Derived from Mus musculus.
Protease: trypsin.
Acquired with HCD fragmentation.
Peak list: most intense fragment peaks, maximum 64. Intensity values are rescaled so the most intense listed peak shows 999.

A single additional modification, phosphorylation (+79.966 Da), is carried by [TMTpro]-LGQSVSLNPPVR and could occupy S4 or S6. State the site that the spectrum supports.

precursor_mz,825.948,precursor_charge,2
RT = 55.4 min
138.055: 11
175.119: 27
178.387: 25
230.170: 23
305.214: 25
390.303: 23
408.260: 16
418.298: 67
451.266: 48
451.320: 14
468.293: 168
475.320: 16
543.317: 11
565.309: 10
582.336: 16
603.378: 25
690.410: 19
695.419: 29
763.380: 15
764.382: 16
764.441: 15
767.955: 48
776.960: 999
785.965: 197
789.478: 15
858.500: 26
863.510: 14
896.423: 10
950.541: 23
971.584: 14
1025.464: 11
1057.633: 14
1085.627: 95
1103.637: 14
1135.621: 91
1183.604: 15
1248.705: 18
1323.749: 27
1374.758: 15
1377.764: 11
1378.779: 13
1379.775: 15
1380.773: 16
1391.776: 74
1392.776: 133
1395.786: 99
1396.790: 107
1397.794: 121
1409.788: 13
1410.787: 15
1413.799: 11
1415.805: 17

The position is S6, as in [TMTpro]-LGQSVS[Phospho]LNPPVR. b(4) at 690.410 and b(5) at 789.478 can be matched with the modification on S6, but not with it on S4.

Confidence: 0.99
Annotation: [(175.119, "y(1)"), (305.214, "intact tag"), (390.303, "a(1)"), (418.298, "b(1)"), (451.266, "y(4)-17"), (468.293, "y(4)"), (475.320, "b(2)"), (565.309, "y(5)-17"), (582.336, "y(5)"), (603.378, "b(3)"), (690.410, "b(4)"), (695.419, "y(6)"), (764.441, "y(7)-98"), (776.960, "prec-98^2"), (789.478, "b(5)"), (858.500, "b(6)-98"), (863.510, "y(8)-98"), (950.541, "y(9)-98"), (971.584, "b(7)-98"), (1085.627, "b(8)-98"), (1135.621, "y(11)-98"), (1183.604, "b(8)")]